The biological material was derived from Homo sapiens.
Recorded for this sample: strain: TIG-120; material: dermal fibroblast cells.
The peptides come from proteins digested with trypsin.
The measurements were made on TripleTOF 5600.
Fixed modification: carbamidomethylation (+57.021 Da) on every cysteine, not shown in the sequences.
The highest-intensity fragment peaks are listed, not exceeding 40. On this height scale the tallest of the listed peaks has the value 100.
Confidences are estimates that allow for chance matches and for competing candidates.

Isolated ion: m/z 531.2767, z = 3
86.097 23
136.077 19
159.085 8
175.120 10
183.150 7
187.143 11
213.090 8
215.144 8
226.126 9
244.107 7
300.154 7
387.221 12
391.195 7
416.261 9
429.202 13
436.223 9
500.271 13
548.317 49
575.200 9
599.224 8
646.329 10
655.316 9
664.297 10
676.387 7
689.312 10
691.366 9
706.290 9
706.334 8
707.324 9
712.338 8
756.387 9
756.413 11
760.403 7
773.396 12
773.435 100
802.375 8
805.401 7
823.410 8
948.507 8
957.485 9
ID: IEGENYLPQPIYR (near certain, 99%)
Modifications: none
Chemical formula: C73H110N18O22
Monoisotopic mass: 1590.8042 Da
Mass error: +2.5 ppm
Bonds covered: 7 of 12
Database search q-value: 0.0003
From protein: Thioredoxin reductase-like selenoprotein T (SELENOT, P62341)
Protein positions: 71-83
Organism: Homo sapiens
Peak assignments:
86.097 23 L/I immonium
136.077 19 Y immonium
159.085 8 ?
175.120 10 y1
183.150 7 ?
187.143 11 ?
213.090 8 ?
215.144 8 a2
226.126 9 ?
244.107 7 ?
300.154 7 b3
387.221 12 y6++
391.195 7 internal NYL
416.261 9 ?
429.202 13 b4
436.223 9 ?
500.271 13 ?
548.317 49 y4
575.200 9 ?
599.224 8 ?
646.329 10 ?
655.316 9 ?
664.297 10 ?
676.387 7 y5
689.312 10 ?
691.366 9 ?
706.290 9 b6
706.334 8 ?
707.324 9 ?
712.338 8 ?
756.387 9 ?
756.413 11 y6-NH3
760.403 7 ?
773.396 12 ?
773.435 100 y6
802.375 8 b7-NH3
805.401 7 ?
823.410 8 ?
948.507 8 ?
957.485 9 ?